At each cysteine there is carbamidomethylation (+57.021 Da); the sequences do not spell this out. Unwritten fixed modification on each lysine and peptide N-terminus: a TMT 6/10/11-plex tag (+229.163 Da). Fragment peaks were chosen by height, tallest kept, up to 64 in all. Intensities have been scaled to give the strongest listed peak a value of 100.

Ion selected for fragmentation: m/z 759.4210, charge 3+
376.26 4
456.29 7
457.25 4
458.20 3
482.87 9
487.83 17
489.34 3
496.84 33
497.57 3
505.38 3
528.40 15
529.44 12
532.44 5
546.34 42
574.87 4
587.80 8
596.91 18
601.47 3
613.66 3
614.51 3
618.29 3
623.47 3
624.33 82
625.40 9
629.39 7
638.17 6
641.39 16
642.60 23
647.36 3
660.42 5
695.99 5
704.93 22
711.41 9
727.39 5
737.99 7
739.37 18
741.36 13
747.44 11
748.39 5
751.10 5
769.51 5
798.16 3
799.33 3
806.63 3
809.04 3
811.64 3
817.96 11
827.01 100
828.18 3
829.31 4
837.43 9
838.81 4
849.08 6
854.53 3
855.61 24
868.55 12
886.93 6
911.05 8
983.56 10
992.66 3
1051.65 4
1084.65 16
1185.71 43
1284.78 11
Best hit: NLALLTHVTTDEDPAPIAR
Match confidence: high
Mods: only the fixed ones
Elemental formula: C97[13C]4H167N26[15N]O32
Error: +1.6 ppm
Backbone bonds with an ion: 12 of 18
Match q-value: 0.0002
Protein match: DNA-directed RNA polymerase subunit beta (PAPYR_2188, A0ABQ8USS4)
Protein's organism: Paratrimastix pyriformis
Observed mass: 2275.241 Da
Identified fragments:
b13^2: 827.01
y6: 624.33
y11: 1185.71
y15^3 or b8^2: 546.34
b7^2: 496.84
b6: 855.61
b11^2: 704.93
b9^2: 596.91
y7: 739.37
y10: 1084.65
b4: 641.39
b3: 528.40
y8: 868.55
b13-18^2: 817.96
y12: 1284.78
y9: 983.56
y13^2: 711.41
y6 M+1: 625.40
y4: 456.29
b12^2: 769.51
b18^2: 1051.65
b10^2: 647.36
b7: 992.66
b4-18: 623.47

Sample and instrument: The sample was taken from Paratrimastix pyriformis. Sample conditions: material: cells; tmt channels: differential centrifugation subcellular fractions (LOPIT). Cleavage enzyme: trypsin. Mass spectrometer: Orbitrap Fusion. Fragmentation method: CID. Fragments were measured at unit resolution, so match them within 0.5 m/z.